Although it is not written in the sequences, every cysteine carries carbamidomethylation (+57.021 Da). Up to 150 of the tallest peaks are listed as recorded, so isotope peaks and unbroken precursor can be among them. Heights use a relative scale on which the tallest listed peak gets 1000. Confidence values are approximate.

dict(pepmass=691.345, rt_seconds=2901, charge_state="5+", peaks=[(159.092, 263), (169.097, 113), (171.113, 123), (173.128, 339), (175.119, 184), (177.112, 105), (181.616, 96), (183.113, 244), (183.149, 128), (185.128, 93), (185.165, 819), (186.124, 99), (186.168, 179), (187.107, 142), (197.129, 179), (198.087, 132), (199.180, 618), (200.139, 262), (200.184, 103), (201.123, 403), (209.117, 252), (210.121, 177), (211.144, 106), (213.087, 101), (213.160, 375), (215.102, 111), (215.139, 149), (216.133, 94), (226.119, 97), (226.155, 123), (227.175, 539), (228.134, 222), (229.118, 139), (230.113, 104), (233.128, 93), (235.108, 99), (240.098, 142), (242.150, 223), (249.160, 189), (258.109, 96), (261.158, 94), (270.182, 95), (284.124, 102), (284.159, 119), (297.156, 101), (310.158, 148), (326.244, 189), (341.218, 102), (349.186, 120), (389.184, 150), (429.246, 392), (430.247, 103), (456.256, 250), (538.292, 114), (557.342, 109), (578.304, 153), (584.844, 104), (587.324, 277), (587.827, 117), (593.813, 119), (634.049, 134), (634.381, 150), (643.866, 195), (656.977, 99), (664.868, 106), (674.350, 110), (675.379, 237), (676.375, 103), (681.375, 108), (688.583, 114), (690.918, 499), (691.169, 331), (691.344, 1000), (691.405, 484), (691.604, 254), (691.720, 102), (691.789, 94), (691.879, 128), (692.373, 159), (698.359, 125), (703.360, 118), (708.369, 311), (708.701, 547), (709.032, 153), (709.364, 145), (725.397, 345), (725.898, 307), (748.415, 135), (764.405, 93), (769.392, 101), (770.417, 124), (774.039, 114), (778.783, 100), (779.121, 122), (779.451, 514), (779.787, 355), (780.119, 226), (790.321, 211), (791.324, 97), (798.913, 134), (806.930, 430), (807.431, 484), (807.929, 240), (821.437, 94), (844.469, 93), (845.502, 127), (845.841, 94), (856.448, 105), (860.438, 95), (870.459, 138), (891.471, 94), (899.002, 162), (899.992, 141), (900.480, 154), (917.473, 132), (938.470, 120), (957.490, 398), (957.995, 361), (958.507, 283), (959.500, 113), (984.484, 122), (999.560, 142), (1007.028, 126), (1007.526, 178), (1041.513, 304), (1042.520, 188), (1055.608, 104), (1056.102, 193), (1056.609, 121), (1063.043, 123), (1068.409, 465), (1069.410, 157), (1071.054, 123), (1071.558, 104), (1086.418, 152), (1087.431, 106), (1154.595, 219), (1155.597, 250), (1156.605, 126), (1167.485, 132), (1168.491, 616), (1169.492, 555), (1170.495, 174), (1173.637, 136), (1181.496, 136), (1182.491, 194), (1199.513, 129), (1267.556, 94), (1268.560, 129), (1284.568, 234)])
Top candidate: EQCDKFYDLIQVDSVYYISKCQLKPANK - 90%
Mods: only the fixed ones
Species: Drosophila melanogaster
Explained peaks: 230.113 (a2) | 240.098 (b2-H2O) | 258.109 (b2) | 261.158 (y2) | 341.218 (int(IQV)) | 429.246 (y4) | 430.247 (y4 iso1) | 538.292 (y13 3+) | 557.342 (y5) | 587.324 (y10 2+) | 587.827 (y10 2+ iso1) | 643.866 (y11 2+) | 691.344 (prec 5+) | 725.397 (y12 2+) | 725.898 (y12 2+ iso1) | 790.321 (b6-H2O) | 791.324 (b6-H2O iso1) | 806.930 (y13 2+) | 807.431 (y13 2+ iso1) | 807.929 (y13 2+ iso2) | 891.471 (y15-NH3 2+) | 957.490 (y16 2+) | 957.995 (y16 2+ iso1) | 1007.028 (y17 2+) | 1007.526 (y17 2+ iso1) | 1068.409 (b8-H2O) | 1069.410 (b8-H2O iso1) | 1071.054 (y18 2+) | 1071.558 (y18 2+ iso1) | 1086.418 (b8) | 1173.637 (y10) | 1181.496 (b9-H2O) | 1182.491 (b9-NH3) | 1199.513 (b9)

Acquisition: Species: Drosophila melanogaster. Recorded for this sample: material: ovary; genotype: transgenic Zucchini-TurboID; treatment: bait: Zucchini-TurboID; extract: streptavidin-enriched biotinylated peptides. The proteins were cleaved with trypsin. For these measurements the instrument was Orbitrap Eclipse and fragmentation was done by HCD.